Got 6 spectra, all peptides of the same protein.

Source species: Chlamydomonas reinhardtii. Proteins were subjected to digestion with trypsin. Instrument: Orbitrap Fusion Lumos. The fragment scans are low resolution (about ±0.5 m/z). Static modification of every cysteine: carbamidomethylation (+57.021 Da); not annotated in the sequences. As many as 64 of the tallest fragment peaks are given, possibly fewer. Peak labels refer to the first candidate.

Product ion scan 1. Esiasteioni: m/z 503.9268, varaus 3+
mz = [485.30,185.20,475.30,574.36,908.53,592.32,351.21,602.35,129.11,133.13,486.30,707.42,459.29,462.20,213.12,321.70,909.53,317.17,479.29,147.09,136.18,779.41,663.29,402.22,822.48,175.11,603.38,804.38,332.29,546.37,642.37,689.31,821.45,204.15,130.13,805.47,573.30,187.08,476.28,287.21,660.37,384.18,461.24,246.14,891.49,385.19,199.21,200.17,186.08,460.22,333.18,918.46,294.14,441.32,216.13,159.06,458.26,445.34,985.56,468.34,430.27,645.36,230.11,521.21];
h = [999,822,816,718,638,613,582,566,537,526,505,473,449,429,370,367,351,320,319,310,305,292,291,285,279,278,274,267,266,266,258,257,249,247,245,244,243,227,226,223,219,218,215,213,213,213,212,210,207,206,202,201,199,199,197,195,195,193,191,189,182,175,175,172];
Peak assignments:
mz,ion
129.11,a1 or y1-H2O
147.09,y1
287.21,a3
294.14,y2
351.21,y3
384.18,b4-H2O
402.22,b4 or b8++
461.24,y4-H2O
479.29,y4
485.30,b5-H2O
574.36,y5-H2O
592.32,y5
602.35,b6
603.38,b6 isotope
689.31,b7 or y6-H2O
707.42,y6
804.38,y7-NH3
821.45,y7
908.53,y8
909.53,y8 isotope
918.46,b9
First choice: RASSTVSNDIQGFK
How sure: 99%
Could also be: -

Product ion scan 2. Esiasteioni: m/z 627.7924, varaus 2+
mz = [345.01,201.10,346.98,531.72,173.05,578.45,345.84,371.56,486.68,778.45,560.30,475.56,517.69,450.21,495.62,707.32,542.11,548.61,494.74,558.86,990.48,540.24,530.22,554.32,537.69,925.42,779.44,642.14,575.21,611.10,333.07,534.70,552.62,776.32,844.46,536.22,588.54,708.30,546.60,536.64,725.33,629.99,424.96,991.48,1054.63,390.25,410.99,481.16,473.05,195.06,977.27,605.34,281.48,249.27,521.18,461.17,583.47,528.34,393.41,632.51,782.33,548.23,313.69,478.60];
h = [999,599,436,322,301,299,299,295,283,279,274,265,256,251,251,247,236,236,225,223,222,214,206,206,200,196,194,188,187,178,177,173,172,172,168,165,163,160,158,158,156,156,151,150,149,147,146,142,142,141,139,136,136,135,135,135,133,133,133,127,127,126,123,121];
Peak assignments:
mz,ion
173.05,a2
201.10,b2
450.21,y3
530.22,b5-H2O
548.23,b5
560.30,y4-H2O
578.45,y4
707.32,y5
778.45,y6
925.42,y7
1054.63,y8
First choice: AEEM[+15.9949]AEQFRK
How sure: 99%
Could also be: -

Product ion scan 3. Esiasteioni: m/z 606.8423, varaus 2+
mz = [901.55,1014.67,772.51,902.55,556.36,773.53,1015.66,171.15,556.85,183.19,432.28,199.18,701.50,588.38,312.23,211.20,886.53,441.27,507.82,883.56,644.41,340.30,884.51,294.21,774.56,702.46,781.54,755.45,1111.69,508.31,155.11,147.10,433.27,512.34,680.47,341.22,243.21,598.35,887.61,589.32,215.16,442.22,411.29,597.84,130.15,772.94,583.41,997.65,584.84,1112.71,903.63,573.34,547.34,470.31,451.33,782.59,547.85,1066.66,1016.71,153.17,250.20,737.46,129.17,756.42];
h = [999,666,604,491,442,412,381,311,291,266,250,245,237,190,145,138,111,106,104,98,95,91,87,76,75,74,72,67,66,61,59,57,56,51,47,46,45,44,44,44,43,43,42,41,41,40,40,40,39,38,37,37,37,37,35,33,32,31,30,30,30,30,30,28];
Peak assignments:
mz,ion
129.17,y1-H2O
130.15,y1-NH3
147.10,y1
171.15,a2
199.18,b2
294.21,b3-H2O
312.23,b3
432.28,y4
433.27,y4 isotope
441.27,b4
442.22,b4 isotope
451.33,y8++
507.82,y9++
512.34,b5
556.36,y10++
588.38,y5
589.32,y5 isotope
597.84,parent-H2O++
701.50,y6
702.46,y6 isotope
755.45,y7-NH3
756.42,y7-NH3 isotope
772.51,y7
781.54,b7
782.59,b7 isotope
883.56,y8-H2O
901.55,y8
902.55,y8 isotope
997.65,y9-NH3
1014.67,y9
1015.66,y9 isotope
1066.66,b10
1111.69,y10
1112.71,y10 isotope
First choice: TPLEALRPGMK
How sure: 99%
Could also be: -

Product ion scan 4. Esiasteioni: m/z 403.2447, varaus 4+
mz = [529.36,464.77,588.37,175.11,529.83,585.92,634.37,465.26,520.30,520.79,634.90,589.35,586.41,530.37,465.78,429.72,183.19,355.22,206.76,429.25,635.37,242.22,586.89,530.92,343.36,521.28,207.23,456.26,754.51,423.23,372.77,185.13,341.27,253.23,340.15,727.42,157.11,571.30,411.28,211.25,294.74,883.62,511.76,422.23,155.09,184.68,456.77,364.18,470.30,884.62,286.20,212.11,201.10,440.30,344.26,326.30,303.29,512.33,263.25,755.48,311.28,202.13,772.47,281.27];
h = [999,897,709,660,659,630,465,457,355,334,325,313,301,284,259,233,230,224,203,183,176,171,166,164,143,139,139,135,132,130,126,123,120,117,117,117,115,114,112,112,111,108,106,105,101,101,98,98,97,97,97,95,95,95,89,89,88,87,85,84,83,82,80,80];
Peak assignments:
mz,ion
157.11,y1-H2O
175.11,y1
242.22,b2
303.29,y2
343.36,b3
422.23,b4-H2O
429.25,y7++
440.30,b4
464.77,y8++
511.76,b9++
529.36,y9++
571.30,y5-NH3
585.92,y10++
588.37,y5
589.35,y5 isotope
634.37,y11++
727.42,y6-NH3
First choice: LKTPLEALRPGMKR
How sure: 99%
Could also be: -

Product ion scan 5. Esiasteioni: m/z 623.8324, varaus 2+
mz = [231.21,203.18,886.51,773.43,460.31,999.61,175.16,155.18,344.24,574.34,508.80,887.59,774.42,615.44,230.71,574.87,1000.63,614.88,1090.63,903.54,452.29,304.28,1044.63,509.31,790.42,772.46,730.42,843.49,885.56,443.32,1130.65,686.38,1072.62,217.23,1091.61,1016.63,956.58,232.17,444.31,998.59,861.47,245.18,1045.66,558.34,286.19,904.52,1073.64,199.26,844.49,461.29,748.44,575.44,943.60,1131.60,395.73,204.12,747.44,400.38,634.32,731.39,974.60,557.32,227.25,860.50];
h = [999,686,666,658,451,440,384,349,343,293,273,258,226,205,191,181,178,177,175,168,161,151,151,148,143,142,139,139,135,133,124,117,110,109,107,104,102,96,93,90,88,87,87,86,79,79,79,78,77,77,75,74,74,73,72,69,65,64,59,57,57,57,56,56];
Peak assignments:
mz,ion
175.16,y1
203.18,a2
231.21,b2
286.19,y2-H2O
304.28,y2
344.24,b3
395.73,y6++
443.32,y3-NH3 or y7-H2O++
452.29,y7++
460.31,y3
461.29,y3 isotope
508.80,y8++
557.32,y4-H2O
558.34,y4-NH3
574.34,y9++
614.88,parent-H2O++
686.38,y5-NH3
773.43,y6-NH3
774.42,y6-NH3 isotope
790.42,y6
886.51,y7-NH3
887.59,y7-NH3 isotope
903.54,y7
904.52,y7 isotope
943.60,b8
998.59,y8-H2O
1016.63,y8
1044.63,a9
1072.62,b9
1073.64,b9 isotope
1130.65,y9-NH3
1131.60,y9-NH3 isotope
First choice: VMILSQDRER
How sure: 99%
Could also be: -

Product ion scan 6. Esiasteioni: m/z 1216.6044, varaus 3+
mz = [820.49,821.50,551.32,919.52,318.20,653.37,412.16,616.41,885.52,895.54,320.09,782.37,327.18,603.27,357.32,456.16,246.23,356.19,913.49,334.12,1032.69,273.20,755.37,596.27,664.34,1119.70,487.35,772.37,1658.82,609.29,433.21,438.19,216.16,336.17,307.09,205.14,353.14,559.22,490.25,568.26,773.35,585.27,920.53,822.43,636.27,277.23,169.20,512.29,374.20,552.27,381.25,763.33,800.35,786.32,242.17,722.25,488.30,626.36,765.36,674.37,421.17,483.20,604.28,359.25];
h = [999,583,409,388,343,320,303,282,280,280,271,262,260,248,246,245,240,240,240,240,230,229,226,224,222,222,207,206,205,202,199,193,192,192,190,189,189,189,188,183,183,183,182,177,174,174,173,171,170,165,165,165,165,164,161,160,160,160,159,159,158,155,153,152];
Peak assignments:
mz,ion
205.14,b2
246.23,y2
318.20,b3
356.19,y3-H2O
357.32,y3-NH3
374.20,y3
487.35,y4
596.27,b5
616.41,y5
653.37,b6
763.33,y6
772.37,a7
782.37,b7-H2O
800.35,b7
820.49,y7
821.50,y7 isotope
885.52,a8
895.54,b8-H2O
913.49,b8
919.52,y8
920.53,y8 isotope
1032.69,y9
1119.70,y10
First choice: FGIYDGFIPVSQFGPSITPDNM[+15.9949]ESLVGFELQVK
How sure: 99%
Could also be: -

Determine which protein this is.
Ribosomal protein S1 homologue (S1, Q70DX8).

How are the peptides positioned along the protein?
LKTPLEALRPGMKR (178-191), TPLEALRPGMK (180-190), FGIYDGFIPVSQFGPSITPDNMESLVGFELQVK (247-279), RASSTVSNDIQGFK (296-309), VMILSQDRER (362-371), AEEMAEQFRK (399-408).

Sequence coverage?
The covered part amounts to 81 of 436 residues (19%).